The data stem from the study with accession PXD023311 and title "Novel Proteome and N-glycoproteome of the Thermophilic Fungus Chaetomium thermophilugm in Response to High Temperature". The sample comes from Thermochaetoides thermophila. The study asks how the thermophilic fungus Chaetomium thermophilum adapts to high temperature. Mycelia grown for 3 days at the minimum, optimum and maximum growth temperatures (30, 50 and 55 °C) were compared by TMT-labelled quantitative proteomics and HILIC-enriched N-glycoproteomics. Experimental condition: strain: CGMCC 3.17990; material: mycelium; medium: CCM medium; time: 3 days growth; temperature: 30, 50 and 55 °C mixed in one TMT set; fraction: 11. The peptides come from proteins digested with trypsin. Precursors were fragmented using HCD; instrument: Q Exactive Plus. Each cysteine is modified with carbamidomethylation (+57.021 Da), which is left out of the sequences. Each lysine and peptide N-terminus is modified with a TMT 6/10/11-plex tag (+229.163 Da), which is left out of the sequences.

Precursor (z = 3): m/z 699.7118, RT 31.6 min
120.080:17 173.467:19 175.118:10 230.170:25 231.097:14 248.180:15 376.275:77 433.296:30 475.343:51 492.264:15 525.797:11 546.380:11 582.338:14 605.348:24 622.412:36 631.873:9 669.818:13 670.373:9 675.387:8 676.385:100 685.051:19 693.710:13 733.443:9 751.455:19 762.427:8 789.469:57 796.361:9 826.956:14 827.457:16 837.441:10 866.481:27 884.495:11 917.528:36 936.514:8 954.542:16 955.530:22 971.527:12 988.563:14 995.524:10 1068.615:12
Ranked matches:
1. FDLALQANEDEFVK | high
Precursor error: -2.9 ppm; Matched intensity: 62%; Backbone bonds with an ion: 12 of 13; Protein: Protein CSN12 homolog (CTHT_0056910, G0SCE3); Location: 323-336; Species: Chaetomium thermophilum; Observed mass: 2096.114 Da; Residues the ladder does not order: F1-D2
Annotation:
676.385,b(4)
376.275,y(1)
789.469,b(5)
475.343,y(2)
622.412,y(3)
917.528,b(6)
866.481,y(5)
230.170,intact tag
605.348,b(3)
751.455,y(4)
120.080,immonium F
492.264,b(2)
988.563,b(7)
693.710,p-H2O+++
995.524,y(6)
733.443,y(4)-H2O